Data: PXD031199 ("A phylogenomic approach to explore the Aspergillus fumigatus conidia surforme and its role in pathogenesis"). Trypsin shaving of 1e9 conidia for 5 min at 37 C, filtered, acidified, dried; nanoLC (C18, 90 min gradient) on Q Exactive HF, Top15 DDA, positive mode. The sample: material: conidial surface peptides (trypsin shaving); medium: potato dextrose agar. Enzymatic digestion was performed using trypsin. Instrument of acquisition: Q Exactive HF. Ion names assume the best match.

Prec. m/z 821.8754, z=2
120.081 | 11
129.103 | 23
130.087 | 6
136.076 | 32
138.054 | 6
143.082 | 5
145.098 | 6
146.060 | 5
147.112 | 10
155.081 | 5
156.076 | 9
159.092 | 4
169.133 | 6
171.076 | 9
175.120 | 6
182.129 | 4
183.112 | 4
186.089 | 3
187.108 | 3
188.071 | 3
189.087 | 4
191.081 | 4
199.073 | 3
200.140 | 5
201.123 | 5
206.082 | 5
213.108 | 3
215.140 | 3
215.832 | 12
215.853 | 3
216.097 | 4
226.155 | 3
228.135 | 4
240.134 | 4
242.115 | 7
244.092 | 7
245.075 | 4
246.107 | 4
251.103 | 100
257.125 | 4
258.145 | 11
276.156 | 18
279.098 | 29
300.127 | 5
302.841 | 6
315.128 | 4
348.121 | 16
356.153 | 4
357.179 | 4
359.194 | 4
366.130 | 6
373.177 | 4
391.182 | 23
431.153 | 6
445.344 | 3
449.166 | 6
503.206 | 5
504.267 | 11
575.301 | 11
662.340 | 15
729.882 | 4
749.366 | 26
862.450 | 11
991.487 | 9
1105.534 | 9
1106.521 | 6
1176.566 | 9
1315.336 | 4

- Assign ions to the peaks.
  147.112 [y1+ +K], 276.156 [y2+ +E], 391.182 [y3+ +D], 504.267 [y4+ +L], 575.301 [y5+ +A], 662.340 [y6+ +S], 749.366 [y7+ +S], 862.450 [y8+ +L], 991.487 [y9+ +E], 1105.534 [y10+ +N], 1176.566 [y11+ +A], 279.098 [b2+ +DY], 366.130 [b3+ +S], 129.103 [y1-H2O+], 130.087 [y1-NH3+], 258.145 [y2-H2O+], 373.177 [y3-H2O+], 348.121 [b3-H2O+], 449.166 [b4-H2O+], 251.103 [a2+], 171.076 [ST-H2O internal], 183.112 [LS-H2O internal], 189.087 [ST internal], 201.123 [LS internal], 216.097 [NE-CO internal], 244.092 [NE internal], 245.075 [DE internal], 246.107 [SSA internal], 315.128 [ANE internal], 357.179 [NEL internal], 359.194 [LSSA internal], 136.076 [Imm-Y]

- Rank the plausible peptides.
  DYSTANELSSALDEK - 99%